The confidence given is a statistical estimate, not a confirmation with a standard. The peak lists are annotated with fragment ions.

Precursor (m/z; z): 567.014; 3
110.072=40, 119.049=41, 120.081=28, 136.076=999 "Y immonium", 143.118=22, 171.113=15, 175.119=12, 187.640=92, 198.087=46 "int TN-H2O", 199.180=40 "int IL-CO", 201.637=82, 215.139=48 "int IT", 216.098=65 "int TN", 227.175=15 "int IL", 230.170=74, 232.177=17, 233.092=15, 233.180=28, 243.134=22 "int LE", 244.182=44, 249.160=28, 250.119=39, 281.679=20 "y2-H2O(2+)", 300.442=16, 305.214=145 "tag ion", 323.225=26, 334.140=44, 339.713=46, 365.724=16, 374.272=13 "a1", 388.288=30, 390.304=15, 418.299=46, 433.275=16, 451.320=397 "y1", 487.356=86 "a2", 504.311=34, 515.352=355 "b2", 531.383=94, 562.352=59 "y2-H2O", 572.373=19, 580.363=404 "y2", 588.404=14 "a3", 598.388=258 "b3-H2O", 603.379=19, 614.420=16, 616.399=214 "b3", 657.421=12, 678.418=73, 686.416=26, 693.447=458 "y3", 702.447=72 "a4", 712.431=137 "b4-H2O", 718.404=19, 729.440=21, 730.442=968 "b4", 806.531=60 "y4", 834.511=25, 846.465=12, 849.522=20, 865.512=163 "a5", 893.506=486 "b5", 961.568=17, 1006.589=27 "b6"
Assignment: (tmtpro)-PITNYILEK(tmtpro)
P(correct): 99%
Next best: none close
Monoisotopic mass: 1698.0213 Da; Bonds covered: 7 of 8; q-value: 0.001; Source protein: Titin (TTN, Q8WZ42); Neutral mass: 1698.020 Da

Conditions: Material from Homo sapiens was analysed. Cleaved with trypsin. The experiment used Q Exactive HF-X as its mass spectrometer. Fragments with a clear isotope pattern were recalculated as singly charged ions.